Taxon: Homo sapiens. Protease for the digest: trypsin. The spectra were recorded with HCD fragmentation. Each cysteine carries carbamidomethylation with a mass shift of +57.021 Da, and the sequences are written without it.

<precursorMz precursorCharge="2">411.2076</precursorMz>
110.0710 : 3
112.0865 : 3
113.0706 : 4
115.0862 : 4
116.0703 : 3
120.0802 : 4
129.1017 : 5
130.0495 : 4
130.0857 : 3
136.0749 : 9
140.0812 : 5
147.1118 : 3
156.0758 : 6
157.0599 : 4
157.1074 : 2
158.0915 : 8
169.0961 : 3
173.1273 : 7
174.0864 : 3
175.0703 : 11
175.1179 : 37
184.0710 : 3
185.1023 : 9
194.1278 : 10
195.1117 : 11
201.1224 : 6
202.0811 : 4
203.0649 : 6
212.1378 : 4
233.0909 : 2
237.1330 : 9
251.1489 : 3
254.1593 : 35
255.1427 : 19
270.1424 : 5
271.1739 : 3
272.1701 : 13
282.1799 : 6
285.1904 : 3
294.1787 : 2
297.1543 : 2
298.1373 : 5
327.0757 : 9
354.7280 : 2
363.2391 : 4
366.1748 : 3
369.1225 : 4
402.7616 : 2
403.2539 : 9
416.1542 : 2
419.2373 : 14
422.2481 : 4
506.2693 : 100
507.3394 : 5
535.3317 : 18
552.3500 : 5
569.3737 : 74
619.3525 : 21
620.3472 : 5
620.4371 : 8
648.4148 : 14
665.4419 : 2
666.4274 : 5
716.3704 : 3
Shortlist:
1. N(+0.98)SISFPR (near certain, 99%)
Elemental formula: C36H56N10O12 | Monoisotopic mass: 820.4079 Da | Precursor error: -8.8 ppm | Explained intensity: 46% | Bond coverage: 5 of 6 | Species: Homo sapiens | Observed mass: 820.401 Da
Annotated peaks: 112.0865 (imm(R-NH3)), 120.0802 (imm(F)), 157.1074 (y1-H2O+), 158.0915 (y1-NH3+), 175.0703 (a2+), 175.1179 (y1+), 203.0649 (b2+), 254.1593 (y2-H2O+), 255.1427 (y2-NH3+), 272.1701 (y2+), 298.1373 (b3-H2O+), 419.2373 (y3+), 506.2693 (y4+), 619.3525 (y5+)